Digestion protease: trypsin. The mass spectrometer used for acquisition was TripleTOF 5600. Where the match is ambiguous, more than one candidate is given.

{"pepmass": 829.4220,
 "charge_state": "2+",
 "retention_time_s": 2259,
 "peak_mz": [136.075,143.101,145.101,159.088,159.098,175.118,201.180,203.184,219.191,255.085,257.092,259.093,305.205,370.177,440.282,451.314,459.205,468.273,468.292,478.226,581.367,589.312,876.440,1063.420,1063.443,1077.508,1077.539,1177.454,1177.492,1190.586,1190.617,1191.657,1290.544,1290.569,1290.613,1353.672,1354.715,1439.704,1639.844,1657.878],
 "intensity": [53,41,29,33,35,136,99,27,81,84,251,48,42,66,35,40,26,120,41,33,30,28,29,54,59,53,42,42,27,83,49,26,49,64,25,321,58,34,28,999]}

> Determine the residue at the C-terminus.
Residue: arginine (R).

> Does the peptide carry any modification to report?
Yes. Mods: an iTRAQ 8-plex tag on the N-terminus.

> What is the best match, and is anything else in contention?
1. [iTRAQ8plex]-YISNTWLWDR	99%

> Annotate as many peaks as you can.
{"y1": 175.118, "y4": 589.312, "y6": 876.440, "y8": 1077.508, "y9": 1190.586, "b1": 468.273, "b2": 581.367, "y3-17": 459.205, "a1": 440.282, "imm(Y)": 136.075}